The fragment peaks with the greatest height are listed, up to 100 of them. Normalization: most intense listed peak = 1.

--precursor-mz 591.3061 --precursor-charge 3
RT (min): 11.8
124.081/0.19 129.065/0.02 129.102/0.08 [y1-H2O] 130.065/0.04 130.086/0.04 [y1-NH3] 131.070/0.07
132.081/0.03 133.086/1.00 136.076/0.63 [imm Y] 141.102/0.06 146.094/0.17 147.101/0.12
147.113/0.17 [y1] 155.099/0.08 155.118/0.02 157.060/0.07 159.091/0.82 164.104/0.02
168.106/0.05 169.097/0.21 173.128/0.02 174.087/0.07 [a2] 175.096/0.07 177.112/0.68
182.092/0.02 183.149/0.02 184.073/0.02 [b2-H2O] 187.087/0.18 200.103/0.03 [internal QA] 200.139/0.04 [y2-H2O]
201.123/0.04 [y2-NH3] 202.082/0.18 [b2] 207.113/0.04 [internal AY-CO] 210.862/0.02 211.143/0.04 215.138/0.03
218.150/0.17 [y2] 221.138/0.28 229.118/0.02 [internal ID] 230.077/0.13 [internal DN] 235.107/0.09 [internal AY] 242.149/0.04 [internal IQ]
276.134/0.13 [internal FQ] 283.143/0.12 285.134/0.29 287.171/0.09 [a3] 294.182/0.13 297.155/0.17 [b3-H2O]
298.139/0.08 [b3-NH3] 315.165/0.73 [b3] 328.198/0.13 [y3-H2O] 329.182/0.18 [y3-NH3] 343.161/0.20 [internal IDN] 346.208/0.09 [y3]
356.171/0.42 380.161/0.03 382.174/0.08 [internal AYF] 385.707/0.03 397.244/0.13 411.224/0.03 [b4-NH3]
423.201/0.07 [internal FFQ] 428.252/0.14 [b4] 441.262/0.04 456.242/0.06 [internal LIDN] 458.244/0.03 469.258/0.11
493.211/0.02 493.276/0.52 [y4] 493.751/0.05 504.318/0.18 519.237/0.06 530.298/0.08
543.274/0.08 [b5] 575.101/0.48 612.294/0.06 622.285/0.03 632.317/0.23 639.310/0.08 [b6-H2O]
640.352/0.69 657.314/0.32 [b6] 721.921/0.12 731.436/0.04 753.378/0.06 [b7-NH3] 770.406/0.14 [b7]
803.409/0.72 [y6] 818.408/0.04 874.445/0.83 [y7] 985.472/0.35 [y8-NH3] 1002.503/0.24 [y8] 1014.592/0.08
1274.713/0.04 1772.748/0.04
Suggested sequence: NSLIDNIQAYFFQAK (prob. 50%); else NSLLDNIQAYFFQAK (prob. 50%)
Leucine and isoleucine cannot be told apart here.
Precursor neutral mass: 1770.896 Da

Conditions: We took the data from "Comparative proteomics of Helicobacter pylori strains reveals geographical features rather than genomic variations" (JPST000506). The sample: organism: Helicobacter pylori. Digested with trypsin.